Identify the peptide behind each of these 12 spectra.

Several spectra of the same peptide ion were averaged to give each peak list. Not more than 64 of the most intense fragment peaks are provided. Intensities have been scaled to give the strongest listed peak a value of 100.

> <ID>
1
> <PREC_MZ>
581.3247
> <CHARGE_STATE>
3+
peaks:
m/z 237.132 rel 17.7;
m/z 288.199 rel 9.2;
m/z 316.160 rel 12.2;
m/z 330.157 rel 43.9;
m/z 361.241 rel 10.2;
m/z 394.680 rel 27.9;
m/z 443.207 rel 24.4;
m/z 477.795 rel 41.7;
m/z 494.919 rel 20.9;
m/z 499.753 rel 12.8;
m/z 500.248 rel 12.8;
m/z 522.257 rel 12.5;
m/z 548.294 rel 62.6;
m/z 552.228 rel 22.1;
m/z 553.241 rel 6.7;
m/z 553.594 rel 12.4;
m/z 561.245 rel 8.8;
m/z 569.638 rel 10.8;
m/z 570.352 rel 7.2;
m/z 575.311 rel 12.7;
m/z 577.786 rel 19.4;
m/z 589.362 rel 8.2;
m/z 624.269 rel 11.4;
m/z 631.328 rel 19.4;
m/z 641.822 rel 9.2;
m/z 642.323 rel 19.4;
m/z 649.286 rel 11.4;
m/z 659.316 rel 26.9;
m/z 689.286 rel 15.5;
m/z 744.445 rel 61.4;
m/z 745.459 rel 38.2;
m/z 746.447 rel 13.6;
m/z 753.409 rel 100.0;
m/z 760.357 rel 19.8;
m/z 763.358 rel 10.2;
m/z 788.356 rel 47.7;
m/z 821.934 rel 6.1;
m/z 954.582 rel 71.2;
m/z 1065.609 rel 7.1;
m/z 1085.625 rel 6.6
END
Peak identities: y3 +TLK at 361.241; y7 at 744.445; y9 +PI at 954.582; y9(2+) at 477.795; y14(2+) at 753.409; y15(2+) +H at 821.934; y15(3+) at 548.294; b2 +VH at 237.132; b5 +GEV at 522.257; b6 +H at 659.316; b6(2+) at 330.157; b7 +E at 788.356; b7(2+) at 394.680; b8(2+) +P at 443.207; b9(2+) +I at 499.753; b11(2+) +GV at 577.786; b12(2+) +Q at 641.822; y5-H2O at 570.352; y10-H2O at 1065.609; a6 at 631.328; a7 at 760.357; precursor-H2O(3+) at 575.311; b9(2+) iso1 at 500.248; y7 iso1 at 745.459
Candidates, best first: {"VHGEVHEPIGVQVTLK": "99%"}
Modified residues: none | Elemental formula: C78H128N22O23 | Cleavages seen: 10 of 15

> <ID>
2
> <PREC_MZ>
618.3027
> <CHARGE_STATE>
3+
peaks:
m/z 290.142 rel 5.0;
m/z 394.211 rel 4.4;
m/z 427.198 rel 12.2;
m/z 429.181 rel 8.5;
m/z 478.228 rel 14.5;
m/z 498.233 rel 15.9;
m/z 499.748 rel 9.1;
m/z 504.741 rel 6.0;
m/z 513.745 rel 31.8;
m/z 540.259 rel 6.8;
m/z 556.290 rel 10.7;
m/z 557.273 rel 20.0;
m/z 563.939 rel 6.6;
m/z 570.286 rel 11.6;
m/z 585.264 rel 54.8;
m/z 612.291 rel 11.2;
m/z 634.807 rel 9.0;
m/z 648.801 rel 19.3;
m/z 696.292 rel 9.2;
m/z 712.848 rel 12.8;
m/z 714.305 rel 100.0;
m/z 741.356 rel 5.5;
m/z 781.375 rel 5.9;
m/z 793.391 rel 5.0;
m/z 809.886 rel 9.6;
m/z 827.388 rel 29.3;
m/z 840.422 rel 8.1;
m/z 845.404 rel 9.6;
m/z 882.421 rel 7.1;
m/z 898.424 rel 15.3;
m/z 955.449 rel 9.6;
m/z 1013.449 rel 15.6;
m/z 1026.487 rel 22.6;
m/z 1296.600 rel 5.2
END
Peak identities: y2 +DR at 290.142; y3 +H at 427.198; y4 +A at 498.233; y5 +S at 585.264; y6 +E at 714.305; y7 +I at 827.388; y8 +A at 898.424; y9 +D at 1013.449; y12 +PSV at 1296.600; y12(2+) at 648.801; y13(2+) +K at 712.848; y14(2+) +H at 781.375; y15(2+) +G at 809.886; y15(3+) at 540.259; y16(2+) +A at 845.404; y16(3+) at 563.939; b4 at 429.181; b5 +K at 557.273; b7 +PS at 741.356; b8 +V at 840.422; b9 +D at 955.449; b9(2+) at 478.228; b10 +A at 1026.487; b10(2+) at 513.745; b11(2+) +I at 570.286; b12(2+) +E at 634.807; y6-H2O at 696.292; b10-H2O(2+) at 504.741; precursor-H2O(3+) at 612.291; internal AGHK at 394.211
Candidates, best first: {"YAGHKPSVDAIESAHDR": "99%"}
Modified residues: none | Elemental formula: C79H121N25O27 | Cleavages seen: 14 of 16

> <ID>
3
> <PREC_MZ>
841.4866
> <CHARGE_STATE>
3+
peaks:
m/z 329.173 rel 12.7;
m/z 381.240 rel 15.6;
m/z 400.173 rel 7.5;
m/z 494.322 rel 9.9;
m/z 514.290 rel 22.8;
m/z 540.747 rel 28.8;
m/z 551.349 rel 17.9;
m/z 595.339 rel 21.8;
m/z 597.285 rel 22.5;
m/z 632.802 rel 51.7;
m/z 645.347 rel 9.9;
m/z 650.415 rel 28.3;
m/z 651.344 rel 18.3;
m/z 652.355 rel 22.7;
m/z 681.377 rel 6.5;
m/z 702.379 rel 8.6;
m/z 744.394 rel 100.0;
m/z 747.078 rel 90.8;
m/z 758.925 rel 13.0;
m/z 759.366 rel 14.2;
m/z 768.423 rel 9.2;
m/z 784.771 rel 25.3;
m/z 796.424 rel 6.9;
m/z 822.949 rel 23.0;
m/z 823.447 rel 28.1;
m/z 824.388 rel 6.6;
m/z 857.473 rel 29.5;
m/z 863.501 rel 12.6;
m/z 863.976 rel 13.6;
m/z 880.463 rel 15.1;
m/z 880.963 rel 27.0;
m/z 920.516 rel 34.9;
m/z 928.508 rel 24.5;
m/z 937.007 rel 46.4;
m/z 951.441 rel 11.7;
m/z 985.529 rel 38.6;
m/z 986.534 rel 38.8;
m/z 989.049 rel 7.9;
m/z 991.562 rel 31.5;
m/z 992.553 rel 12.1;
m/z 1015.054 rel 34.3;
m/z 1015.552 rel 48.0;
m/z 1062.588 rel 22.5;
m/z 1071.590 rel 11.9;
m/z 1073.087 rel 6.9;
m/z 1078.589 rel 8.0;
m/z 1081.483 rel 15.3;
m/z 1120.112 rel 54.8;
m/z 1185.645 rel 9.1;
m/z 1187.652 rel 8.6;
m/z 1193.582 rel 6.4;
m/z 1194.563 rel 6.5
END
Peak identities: y4 at 514.290; y5 +H at 651.344; y7 +VI at 863.501; y8 +G at 920.516; y9 +A at 991.562; y10 +A at 1062.588; y13(2+) +AGV at 645.347; y14(2+) +N at 702.379; y15(2+) +L at 758.925; y17(2+) +GA at 822.949; y18(2+) +N[Deamidated] at 880.463; y19(2+) +L at 937.007; y20(2+) +V at 986.534; y21(2+) +G at 1015.054; y22(2+) +L at 1071.590; y23(2+) +P at 1120.112; y23(3+) at 747.078; y24(3+) +L at 784.771; b4 at 381.240; b5 +L at 494.322; b6 +G at 551.349; b7 +V at 650.415; y19-NH3(2+) at 928.508; internal PLGVLN[Deamidated] at 595.339; y17(2+) iso1 at 823.447; y18(2+) iso1 at 880.963; y9 iso1 at 992.553; y21(2+) iso1 at 1015.552
Candidates, best first: {"VALPLGVLN[Deamidated]GALNAGVAAGVIHPLER": "99%"}
Modified residues: deamidation on N9 | Elemental formula: C114H192N32O32 | Cleavages seen: 17 of 25

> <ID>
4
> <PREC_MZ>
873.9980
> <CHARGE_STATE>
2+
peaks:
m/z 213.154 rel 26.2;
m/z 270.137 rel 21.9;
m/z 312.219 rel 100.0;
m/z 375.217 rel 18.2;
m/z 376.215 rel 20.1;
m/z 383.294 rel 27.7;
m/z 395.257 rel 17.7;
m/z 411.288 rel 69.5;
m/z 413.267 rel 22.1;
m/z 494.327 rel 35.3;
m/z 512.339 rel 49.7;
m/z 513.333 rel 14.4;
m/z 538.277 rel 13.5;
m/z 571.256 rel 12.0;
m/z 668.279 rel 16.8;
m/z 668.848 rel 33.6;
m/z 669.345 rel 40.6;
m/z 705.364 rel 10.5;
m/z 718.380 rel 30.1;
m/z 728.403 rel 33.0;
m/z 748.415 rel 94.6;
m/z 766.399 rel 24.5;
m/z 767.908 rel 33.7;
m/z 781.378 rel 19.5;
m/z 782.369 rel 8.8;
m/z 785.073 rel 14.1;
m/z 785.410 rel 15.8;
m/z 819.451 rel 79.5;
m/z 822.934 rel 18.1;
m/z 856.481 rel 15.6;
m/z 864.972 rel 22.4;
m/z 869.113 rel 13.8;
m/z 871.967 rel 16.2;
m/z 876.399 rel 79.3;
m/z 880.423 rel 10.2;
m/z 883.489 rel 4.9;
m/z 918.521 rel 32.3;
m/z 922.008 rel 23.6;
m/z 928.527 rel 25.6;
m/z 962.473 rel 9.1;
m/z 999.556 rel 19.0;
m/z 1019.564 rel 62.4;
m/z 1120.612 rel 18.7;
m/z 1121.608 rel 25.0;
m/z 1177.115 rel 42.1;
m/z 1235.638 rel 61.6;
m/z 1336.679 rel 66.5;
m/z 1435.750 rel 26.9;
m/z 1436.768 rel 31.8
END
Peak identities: y3 +LDK at 375.217; y4 +Y at 538.277; y6 +PL at 748.415; y7 +A at 819.451; y8 +V at 918.521; y9 +T at 1019.564; y10 +T at 1120.612; y11 +N[Deamidated] at 1235.638; y12 +T at 1336.679; y12(2+) at 668.848; y13 +V at 1435.750; y13(2+) at 718.380; y14(2+) +V at 767.908; b2 +VL at 213.154; b3 +V at 312.219; b4 +V at 411.288; b5 +T at 512.339; b7 +N[Deamidated]T at 728.403; b9 +TV at 928.527; b10 +A at 999.556; b5-H2O at 494.327; a4 at 383.294; precursor-H2O(2+) at 864.972; internal LVVT at 413.267; y12(2+) iso1 at 669.345; y10 iso1 at 1121.608; y13 iso1 at 1436.768
Candidates, best first: {"VLVVTN[Deamidated]TTVAPLYLDK": "99%"}
Modified residues: deamidation on N6 | Elemental formula: C81H135N17O25 | Cleavages seen: 11 of 15

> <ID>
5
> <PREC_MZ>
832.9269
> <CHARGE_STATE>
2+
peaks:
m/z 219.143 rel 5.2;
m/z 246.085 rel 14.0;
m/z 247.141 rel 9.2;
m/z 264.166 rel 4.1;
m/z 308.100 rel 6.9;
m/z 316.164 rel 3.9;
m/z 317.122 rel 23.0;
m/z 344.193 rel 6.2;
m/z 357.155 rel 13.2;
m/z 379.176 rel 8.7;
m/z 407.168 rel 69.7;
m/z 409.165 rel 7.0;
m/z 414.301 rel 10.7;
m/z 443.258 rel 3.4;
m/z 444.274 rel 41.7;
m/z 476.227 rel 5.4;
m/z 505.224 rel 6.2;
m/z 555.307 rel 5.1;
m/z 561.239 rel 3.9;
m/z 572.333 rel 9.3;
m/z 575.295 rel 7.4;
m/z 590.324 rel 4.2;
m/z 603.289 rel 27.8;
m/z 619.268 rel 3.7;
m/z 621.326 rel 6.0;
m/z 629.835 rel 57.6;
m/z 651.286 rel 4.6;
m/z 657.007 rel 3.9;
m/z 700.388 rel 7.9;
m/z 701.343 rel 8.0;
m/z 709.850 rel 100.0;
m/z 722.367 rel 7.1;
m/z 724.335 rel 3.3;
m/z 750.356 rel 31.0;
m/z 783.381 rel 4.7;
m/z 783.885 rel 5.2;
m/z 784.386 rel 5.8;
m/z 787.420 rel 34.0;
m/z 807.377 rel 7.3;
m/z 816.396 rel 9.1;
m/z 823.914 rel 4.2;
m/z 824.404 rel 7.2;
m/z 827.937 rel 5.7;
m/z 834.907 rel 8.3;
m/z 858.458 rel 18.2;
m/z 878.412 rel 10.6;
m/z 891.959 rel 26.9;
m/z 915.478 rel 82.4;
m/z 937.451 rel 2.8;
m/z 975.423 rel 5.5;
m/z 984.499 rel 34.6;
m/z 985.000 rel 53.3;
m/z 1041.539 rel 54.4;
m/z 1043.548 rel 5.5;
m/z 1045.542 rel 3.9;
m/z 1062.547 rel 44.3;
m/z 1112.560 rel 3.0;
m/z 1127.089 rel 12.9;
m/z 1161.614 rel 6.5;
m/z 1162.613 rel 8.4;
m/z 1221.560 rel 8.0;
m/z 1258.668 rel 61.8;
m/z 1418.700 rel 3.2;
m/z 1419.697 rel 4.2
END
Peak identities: y4 at 444.274; y5 +Q at 572.333; y6 +Q at 700.388; y7 +S at 787.420; y8 +A at 858.458; y9 +G at 915.478; y10 +F at 1062.547; y11 +V at 1161.614; y12 +P at 1258.668; y12(2+) at 629.835; y13 +C[Carbamidomethyl] at 1418.700; y13(2+) at 709.850; y14(2+) +F at 783.381; b2 +VF at 247.141; b3 +C[Carbamidomethyl] at 407.168; b5 +PV at 603.289; b6 +F at 750.356; b7 +G at 807.377; b8 +A at 878.412; b11 +SQQ at 1221.560; y5-NH3 at 555.307; y12-NH3(2+) at 621.326; y13-NH3(2+) at 701.343; a2 at 219.143; a3 at 379.176; a5 at 575.295; a6 at 722.367; precursor-H2O(2+) at 823.914; precursor-NH3(2+) at 824.404; internal FC[Carbamidomethyl] at 308.100; internal PVF at 344.193; internal C[Carbamidomethyl]PV at 357.155; y14(2+) iso1 at 783.885; y14(2+) iso2 at 784.386; y11 iso1 at 1162.613; y13 iso1 at 1419.697
Candidates, best first: {"VFC[Carbamidomethyl]PVFGASQQPISK": "99%"}
Modified residues: carbamidomethylation on C3 | Elemental formula: C76H117N19O21S | Cleavages seen: 11 of 14

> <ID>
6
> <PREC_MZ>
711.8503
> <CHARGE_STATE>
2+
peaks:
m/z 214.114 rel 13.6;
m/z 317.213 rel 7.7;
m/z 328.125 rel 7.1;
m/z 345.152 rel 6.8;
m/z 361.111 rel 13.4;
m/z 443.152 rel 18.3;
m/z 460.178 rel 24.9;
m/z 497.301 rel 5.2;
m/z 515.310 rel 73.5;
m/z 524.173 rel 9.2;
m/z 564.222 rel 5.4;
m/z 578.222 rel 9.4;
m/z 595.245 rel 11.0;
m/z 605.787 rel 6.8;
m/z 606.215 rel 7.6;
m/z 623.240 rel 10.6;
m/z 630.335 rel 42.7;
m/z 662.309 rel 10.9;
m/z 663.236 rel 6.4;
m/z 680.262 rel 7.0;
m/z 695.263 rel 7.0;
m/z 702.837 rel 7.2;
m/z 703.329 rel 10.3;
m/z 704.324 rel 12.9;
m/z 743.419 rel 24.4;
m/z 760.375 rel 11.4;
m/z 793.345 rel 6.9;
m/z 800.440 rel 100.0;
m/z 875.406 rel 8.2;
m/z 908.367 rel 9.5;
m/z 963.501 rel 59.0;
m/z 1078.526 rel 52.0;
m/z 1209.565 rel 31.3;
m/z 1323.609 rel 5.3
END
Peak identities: y3 +IGK at 317.213; y5 +PT at 515.310; y6 +D at 630.335; y7 +L at 743.419; y8 +G at 800.440; y9 +Y at 963.501; y10 +D at 1078.526; y11 +M at 1209.565; y12 +N at 1323.609; y12(2+) at 662.309; b2 +VN at 214.114; b3 +M at 345.152; b4 +D at 460.178; b5 +Y at 623.240; b6 +G at 680.262; b7 +L at 793.345; b8 +D at 908.367; y5-H2O at 497.301; b3-NH3 at 328.125; b4-NH3 at 443.152; b5-NH3 at 606.215; b6-NH3 at 663.236; a5 at 595.245; precursor-H2O(2+) at 702.837; precursor-NH3(2+) at 703.329; internal NMD at 361.111; internal NMDY at 524.173
Candidates, best first: {"VNMDYGLDPTIGK": "99%"}
Modified residues: none | Elemental formula: C62H99N15O21S | Cleavages seen: 9 of 12

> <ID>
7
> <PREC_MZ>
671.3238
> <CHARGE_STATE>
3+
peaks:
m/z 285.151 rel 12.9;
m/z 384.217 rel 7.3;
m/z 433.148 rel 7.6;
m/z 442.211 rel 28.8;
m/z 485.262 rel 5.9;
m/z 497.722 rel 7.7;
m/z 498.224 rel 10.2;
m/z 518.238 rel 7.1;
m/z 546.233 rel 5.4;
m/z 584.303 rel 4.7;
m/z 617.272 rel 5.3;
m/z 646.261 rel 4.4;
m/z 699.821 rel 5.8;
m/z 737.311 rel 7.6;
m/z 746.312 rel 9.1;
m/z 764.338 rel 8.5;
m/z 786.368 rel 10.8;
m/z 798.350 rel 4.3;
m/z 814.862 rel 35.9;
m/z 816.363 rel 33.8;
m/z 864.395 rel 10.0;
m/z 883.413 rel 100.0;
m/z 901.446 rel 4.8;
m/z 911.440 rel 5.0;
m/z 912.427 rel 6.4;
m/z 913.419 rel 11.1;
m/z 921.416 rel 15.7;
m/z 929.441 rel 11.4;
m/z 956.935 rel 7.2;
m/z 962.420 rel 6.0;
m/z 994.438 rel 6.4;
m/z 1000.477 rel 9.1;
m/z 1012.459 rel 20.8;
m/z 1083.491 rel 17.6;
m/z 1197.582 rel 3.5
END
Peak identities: y5 at 584.303; y7 +DS at 786.368; y8 +P at 883.413; y8(2+) at 442.211; y9 +E at 1012.459; y10 +A at 1083.491; y13(2+) +SDL at 699.821; y14(2+) +E at 764.338; y15(2+) +T at 814.862; y16(2+) +V at 864.395; y17(2+) +N at 921.416; y18(2+) +A at 956.935; b3 +VAN at 285.151; b4 +V at 384.217; b5 +T at 485.262; b8 +ESD at 816.363; b9 +L at 929.441; b10 +A at 1000.477; y9-H2O at 994.438; y9-H2O(2+) at 497.722; y9-NH3(2+) at 498.224; b8-H2O at 798.350; b9-H2O at 911.440; b9-NH3 at 912.427; a9 at 901.446; internal TESD at 433.148
Candidates, best first: {"VANVTESDLAEPDSNSHVK": "99%"}
Modified residues: none | Elemental formula: C83H134N24O34 | Cleavages seen: 12 of 18

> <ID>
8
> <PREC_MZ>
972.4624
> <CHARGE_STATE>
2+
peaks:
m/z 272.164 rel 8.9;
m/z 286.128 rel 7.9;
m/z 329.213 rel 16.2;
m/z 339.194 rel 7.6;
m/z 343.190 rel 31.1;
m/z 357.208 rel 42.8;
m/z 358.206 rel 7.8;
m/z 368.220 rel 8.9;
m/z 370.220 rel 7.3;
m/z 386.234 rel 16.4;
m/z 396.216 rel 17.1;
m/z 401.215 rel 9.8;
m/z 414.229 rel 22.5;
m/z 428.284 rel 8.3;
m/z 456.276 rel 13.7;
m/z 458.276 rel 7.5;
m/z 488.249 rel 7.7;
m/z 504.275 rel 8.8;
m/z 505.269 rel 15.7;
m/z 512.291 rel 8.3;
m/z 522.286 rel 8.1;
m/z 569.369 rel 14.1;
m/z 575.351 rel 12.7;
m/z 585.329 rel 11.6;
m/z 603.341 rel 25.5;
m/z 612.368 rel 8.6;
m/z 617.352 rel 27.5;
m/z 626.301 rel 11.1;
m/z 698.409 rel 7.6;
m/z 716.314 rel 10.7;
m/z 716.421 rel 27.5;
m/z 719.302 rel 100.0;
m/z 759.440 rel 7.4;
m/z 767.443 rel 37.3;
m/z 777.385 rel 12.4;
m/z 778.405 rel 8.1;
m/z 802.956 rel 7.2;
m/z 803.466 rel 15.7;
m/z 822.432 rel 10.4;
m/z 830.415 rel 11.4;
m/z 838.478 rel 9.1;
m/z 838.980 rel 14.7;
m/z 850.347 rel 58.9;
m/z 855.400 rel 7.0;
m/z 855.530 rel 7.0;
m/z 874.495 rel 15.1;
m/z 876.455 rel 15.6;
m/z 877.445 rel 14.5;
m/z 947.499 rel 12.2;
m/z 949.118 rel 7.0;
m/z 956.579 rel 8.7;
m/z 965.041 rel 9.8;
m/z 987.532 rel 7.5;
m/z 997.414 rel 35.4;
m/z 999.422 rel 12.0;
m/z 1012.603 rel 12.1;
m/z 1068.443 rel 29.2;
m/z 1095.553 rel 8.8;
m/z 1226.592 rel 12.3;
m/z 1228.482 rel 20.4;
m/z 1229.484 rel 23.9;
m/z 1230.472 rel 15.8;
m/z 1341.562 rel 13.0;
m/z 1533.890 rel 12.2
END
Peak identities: y6 at 719.302; y7 +M at 850.347; y8 +F at 997.414; y9 +A at 1068.443; y10 +C[Carbamidomethyl] at 1228.482; y11 +L at 1341.562; b4 at 357.208; b5 +V at 456.276; b6 +F at 603.341; b7 +L at 716.421; b8 +C[Carbamidomethyl] at 876.455; b9 +A at 947.499; b4-H2O at 339.194; b6-H2O at 585.329; b7-H2O at 698.409; a4 at 329.213; a5 at 428.284; a6 at 575.351; b4 iso1 at 358.206; b8 iso1 at 877.445; y10 iso1 at 1229.484; y10 iso2 at 1230.472
Candidates, best first: {"VSAVVFLC[Carbamidomethyl]AFMPDC[Carbamidomethyl]TAR": "99%"}
Modified residues: carbamidomethylation on C8 and carbamidomethylation on C14 | Elemental formula: C85H134N22O24S3 | Cleavages seen: 8 of 16

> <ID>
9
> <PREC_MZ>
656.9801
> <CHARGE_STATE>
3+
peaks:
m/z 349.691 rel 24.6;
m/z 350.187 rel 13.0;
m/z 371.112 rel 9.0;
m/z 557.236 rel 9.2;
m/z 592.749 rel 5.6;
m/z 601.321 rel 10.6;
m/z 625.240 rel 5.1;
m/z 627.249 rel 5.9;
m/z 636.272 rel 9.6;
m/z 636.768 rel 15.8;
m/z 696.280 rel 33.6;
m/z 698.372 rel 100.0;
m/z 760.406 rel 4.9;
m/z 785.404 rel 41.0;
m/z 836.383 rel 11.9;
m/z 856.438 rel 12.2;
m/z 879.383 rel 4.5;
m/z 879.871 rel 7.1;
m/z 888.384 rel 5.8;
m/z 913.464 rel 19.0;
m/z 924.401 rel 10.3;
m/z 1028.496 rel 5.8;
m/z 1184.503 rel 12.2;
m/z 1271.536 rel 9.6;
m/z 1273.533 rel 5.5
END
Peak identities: y5 at 601.321; y6 +P at 698.372; y6(2+) at 349.691; y7 +S at 785.404; y8 +A at 856.438; y9 +G at 913.464; y10 +N[Deamidated] at 1028.496; b11(2+) at 557.236; b12 +A at 1184.503; b12(2+) at 592.749; b13 +S at 1271.536; b13(2+) at 636.272; b8-H2O at 836.383; b9-NH3 at 924.401; y6(2+) iso1 at 350.187
Candidates, best first: {"VLSHSNESSN[Deamidated]GASPEISPR": "85%", "none of these": "15%"}
Modified residues: deamidation on N10 | Elemental formula: C80H129N25O33 | Cleavages seen: 6 of 18

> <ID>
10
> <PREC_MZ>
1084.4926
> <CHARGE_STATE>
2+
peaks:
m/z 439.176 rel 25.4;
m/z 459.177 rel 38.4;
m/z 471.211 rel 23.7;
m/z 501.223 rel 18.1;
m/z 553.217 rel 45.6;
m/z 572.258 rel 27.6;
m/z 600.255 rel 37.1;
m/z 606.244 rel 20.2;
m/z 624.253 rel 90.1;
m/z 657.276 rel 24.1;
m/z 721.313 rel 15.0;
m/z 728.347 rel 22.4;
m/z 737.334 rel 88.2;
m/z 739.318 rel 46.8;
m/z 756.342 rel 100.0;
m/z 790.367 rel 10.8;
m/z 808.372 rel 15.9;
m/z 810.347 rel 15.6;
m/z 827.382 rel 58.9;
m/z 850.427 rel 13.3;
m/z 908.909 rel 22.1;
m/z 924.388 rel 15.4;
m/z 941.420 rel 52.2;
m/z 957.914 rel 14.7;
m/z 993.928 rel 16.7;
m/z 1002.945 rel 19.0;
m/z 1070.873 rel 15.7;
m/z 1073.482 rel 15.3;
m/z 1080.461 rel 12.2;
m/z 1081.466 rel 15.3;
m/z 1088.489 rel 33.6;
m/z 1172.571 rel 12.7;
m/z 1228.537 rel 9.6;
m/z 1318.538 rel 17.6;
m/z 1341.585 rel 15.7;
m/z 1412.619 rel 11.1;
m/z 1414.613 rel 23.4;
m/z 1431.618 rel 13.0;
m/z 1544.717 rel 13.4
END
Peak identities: y4 at 439.176; y5 +N at 553.217; y6 +A at 624.253; y7 +L at 737.334; y8 +I at 850.427; y10 +DD at 1080.461; y12 +NF at 1341.585; y13 +A at 1412.619; b4 at 471.211; b5 +E at 600.255; b6 +G at 657.276; b7 +V at 756.342; b8 +A at 827.382; b9 +N at 941.420; b10 +F at 1088.489; b12 +DD at 1318.538; b13 +I at 1431.618; b14 +L at 1544.717; y6-H2O at 606.244; b7-NH3 at 739.318; b8-NH3 at 810.347; b9-NH3 at 924.388; b13-NH3 at 1414.613; a5 at 572.258; a7 at 728.347; y10 iso1 at 1081.466
Candidates, best first: {"VENQEGVANFDDILANSDAF": "99%"}
Modified residues: none | Elemental formula: C93H138N24O36 | Cleavages seen: 12 of 19

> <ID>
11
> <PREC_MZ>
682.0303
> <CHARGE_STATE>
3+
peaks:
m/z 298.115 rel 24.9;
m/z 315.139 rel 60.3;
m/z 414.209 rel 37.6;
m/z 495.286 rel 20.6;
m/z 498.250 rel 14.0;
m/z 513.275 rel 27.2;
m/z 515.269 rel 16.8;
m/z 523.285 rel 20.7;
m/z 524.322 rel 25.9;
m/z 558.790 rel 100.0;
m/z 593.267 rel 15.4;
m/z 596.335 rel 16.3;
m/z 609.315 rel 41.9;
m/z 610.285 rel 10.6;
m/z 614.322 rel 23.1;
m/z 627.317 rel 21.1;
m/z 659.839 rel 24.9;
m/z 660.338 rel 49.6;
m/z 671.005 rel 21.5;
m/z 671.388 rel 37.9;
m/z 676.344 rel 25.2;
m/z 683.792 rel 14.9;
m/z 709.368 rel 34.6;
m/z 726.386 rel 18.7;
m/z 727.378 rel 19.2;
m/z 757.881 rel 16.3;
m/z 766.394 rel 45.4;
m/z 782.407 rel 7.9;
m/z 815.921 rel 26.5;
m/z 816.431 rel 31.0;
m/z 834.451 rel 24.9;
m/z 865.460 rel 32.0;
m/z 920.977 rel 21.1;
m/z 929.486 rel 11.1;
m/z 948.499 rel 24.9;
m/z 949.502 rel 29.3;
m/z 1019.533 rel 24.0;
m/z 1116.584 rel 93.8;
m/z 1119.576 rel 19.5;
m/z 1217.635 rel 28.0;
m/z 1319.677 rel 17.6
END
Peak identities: y4 at 524.322; y5 +F at 671.388; y6 +Y at 834.451; y7 +N at 948.499; y8 +A at 1019.533; y9 +P at 1116.584; y9(2+) at 558.790; y10 +T at 1217.635; y10(2+) at 609.315; y11(2+) +T at 659.839; y12(2+) +V at 709.368; y13(2+) +N at 766.394; y14(2+) +V at 815.921; y15(2+) +V at 865.460; y16(2+) +Q at 929.486; b2 +WQ at 315.139; b3 +V at 414.209; b4 +V at 513.275; b5 +N at 627.317; b6 +V at 726.386; y13-NH3(2+) at 757.881; y16-NH3(2+) at 920.977; b2-NH3 at 298.115; b5-NH3 at 610.285; precursor-NH3(3+) at 676.344; internal PANYF at 593.267; y14(2+) iso1 at 816.431; y7 iso1 at 949.502
Candidates, best first: {"WQVVNVTTPANYFHVLR": "99%"}
Modified residues: none | Elemental formula: C96H142N26O24 | Cleavages seen: 13 of 16

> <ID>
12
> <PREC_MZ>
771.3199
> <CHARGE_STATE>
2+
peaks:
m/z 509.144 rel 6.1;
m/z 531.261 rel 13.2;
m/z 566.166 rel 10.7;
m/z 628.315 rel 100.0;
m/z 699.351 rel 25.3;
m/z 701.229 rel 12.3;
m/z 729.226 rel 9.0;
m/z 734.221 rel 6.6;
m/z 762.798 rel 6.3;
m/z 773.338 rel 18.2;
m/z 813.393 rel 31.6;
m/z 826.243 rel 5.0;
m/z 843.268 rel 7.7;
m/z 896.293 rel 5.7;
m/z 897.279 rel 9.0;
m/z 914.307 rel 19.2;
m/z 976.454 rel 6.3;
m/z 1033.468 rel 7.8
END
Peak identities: y4 at 531.261; y5 +P at 628.315; y6 +A at 699.351; y7 +N at 813.393; y8 +Y at 976.454; y9 +G at 1033.468; b4 at 509.144; b5 +G at 566.166; b6 +Y at 729.226; b7 +N at 843.268; b8 +A at 914.307; b7-NH3 at 826.243; b8-H2O at 896.293; b8-NH3 at 897.279; a6 at 701.229; precursor-NH3(2+) at 762.798
Candidates, best first: {"YDDDGYNAPPMQR": "99%"}
Modified residues: none | Elemental formula: C65H92N18O24S | Cleavages seen: 6 of 12

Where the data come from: Taxon: Zea mays. Peptides were fragmented with CID.